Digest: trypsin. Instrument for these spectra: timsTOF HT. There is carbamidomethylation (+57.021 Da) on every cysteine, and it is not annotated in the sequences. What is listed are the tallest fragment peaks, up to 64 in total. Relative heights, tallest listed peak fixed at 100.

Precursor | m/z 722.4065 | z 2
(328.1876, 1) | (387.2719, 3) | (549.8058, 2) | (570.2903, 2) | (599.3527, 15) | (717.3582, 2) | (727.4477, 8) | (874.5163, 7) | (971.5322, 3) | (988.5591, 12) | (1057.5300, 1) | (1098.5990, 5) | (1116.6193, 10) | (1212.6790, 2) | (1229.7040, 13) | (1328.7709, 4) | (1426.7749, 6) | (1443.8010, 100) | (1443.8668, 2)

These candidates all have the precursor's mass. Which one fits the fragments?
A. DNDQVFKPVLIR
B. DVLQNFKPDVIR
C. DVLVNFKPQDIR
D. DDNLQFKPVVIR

Select B (DVLQNFKPDVIR). b and y ions matched to peaks: 1 for A, 12 for B, 4 for C and 3 for D.

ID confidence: secure, 99%
Explained peaks: 387.2719 y3 +VIR, 599.3527 y5 +PD, 727.4477 y6 +K, 874.5163 y7 +F, 988.5591 y8 +N, 1116.6193 y9 +Q, 1229.7040 y10 +L, 1328.7709 y11 +V, 328.1876 b3 +DVL, 570.2903 b5 +QN, 717.3582 b6 +F, 1057.5300 b9 +KPD, 971.5322 y8-NH3, 1098.5990 y9-H2O, 549.8058 y9-H2O^2, 1212.6790 y10-NH3, 1443.8010 precursor